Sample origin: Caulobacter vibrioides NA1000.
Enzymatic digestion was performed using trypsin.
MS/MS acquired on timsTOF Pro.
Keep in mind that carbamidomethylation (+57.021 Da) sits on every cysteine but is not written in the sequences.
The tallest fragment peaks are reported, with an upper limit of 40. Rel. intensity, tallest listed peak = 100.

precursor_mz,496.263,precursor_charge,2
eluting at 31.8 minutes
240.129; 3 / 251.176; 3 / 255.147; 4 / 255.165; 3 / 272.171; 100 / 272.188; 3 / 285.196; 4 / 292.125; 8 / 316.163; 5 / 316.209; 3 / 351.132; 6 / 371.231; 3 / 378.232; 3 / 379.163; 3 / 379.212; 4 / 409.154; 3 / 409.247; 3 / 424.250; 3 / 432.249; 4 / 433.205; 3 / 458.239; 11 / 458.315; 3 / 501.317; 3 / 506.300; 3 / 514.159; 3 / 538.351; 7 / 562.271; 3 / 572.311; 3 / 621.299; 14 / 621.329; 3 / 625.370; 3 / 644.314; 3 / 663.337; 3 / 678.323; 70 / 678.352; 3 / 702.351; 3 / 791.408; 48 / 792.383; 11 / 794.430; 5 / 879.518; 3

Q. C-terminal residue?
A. Arginine, written R.

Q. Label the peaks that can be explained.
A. 272.171 is y2 +PR | 458.239 is y4 +AD | 621.299 is y5 +Y | 678.323 is y6 +G | 791.408 is y7 +L | 371.231 is b4 | 255.147 is y2-NH3 | 702.351 is b7-H2O

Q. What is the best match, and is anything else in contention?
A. {"SLLGYADPR": "confident, 99%"}

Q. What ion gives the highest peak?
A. m/z 272.171 represents y2, namely the last 2 residues (PR), charge 1+.

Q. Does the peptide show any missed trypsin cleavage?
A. It has none.

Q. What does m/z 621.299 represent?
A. Ion y5 is the peak at m/z 621.299: the last 5 residues (YADPR), charge 1+.

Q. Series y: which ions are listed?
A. y2, y4, y5, y6 and y7.